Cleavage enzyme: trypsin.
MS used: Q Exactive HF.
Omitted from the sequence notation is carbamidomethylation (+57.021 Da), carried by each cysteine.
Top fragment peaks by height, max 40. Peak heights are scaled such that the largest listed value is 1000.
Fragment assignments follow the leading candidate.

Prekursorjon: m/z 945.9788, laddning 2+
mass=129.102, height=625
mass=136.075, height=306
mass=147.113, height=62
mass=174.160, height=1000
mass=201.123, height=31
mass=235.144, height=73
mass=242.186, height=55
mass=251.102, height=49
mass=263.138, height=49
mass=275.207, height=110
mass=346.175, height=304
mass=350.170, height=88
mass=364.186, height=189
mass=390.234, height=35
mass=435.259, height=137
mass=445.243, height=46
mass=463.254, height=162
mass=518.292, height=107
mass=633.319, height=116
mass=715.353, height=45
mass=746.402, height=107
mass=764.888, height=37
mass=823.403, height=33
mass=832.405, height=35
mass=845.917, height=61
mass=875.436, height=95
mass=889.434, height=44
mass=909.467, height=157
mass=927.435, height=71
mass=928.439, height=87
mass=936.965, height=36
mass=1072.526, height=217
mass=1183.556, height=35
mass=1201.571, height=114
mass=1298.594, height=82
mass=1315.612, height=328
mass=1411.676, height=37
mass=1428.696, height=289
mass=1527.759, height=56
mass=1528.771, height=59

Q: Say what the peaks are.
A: [(147.113, "y1 +K"), (275.207, "y2 +K"), (390.234, "y3 +D"), (518.292, "y4 +Q"), (633.319, "y5 +D"), (746.402, "y6 +L"), (909.467, "y7 +Y"), (1072.526, "y8 +Y"), (1201.571, "y9 +E"), (1315.612, "y10 +N"), (1428.696, "y11 +L"), (1527.759, "y12 +V"), (845.917, "y13 2+ +Y"), (889.434, "y14 2+ +S"), (201.123, "b2 +LS"), (364.186, "b3 +Y"), (463.254, "b4 +V"), (129.102, "y1-H2O"), (1183.556, "y9-H2O"), (1298.594, "y10-NH3"), (1411.676, "y11-NH3"), (346.175, "b3-H2O"), (445.243, "b4-H2O"), (435.259, "a4"), (936.965, "parent-H2O 2+"), (235.144, "int. YV-CO"), (251.102, "int. SY"), (263.138, "int. YV"), (350.170, "int. SYV"), (136.075, "immonium Y"), (1528.771, "y12 M+1")]

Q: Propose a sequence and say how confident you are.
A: LSYVLNEYYLDQDKK (99%)